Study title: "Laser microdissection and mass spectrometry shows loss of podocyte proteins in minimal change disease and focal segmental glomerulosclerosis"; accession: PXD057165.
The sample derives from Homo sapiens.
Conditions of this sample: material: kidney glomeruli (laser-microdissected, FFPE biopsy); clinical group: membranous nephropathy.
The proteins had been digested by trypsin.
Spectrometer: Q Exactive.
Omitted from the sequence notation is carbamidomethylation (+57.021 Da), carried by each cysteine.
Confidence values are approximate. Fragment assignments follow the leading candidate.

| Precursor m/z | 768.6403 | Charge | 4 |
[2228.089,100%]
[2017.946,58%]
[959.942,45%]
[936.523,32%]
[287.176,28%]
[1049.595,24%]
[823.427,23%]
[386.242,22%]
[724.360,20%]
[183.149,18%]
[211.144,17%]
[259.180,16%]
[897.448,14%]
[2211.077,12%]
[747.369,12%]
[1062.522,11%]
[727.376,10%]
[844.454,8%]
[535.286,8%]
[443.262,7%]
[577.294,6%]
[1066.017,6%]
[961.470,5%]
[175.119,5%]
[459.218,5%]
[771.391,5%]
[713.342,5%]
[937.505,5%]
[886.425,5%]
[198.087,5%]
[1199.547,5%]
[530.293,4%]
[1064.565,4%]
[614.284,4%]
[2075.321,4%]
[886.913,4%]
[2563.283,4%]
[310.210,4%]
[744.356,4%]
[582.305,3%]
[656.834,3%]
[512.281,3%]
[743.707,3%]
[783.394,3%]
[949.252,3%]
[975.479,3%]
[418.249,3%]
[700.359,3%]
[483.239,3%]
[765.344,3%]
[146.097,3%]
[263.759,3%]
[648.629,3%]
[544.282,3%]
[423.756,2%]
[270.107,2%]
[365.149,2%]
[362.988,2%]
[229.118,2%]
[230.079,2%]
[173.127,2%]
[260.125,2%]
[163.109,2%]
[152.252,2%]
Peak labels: 175.119 [y1], 183.149 [internal-PI-CO], 211.144 [internal-PI], 229.118 [internal-DL], 259.180 [a2], 287.176 [b2], 310.210 [internal-VPI], 386.242 [b3], 443.262 [b4], 483.239 [y4], 512.281 [b5-H2O], 530.293 [b5], 614.284 [y5], 656.834 [y11++], 700.359 [internal-PIVFEN], 713.342 [y6], 727.376 [b7-H2O], 844.454 [b8], 886.425 [y15++], 959.942 [y16++], 975.479 [y8], 1062.522 [y9], 1066.017 [y18++], 2017.946 [y17], 2211.077 [y19-NH3], 2228.089 [y19]
First choice: [+26.0157]-IFVGSSQVPIVFENTDLHSYVVMNHGR 0.90
Mods: an acetaldehyde adduct on the N-terminus | Bonds covered: 16 of 26 | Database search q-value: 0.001 | Source protein: Nidogen-1 (NID1, P14543) | Location: 442-468 | Species: Homo sapiens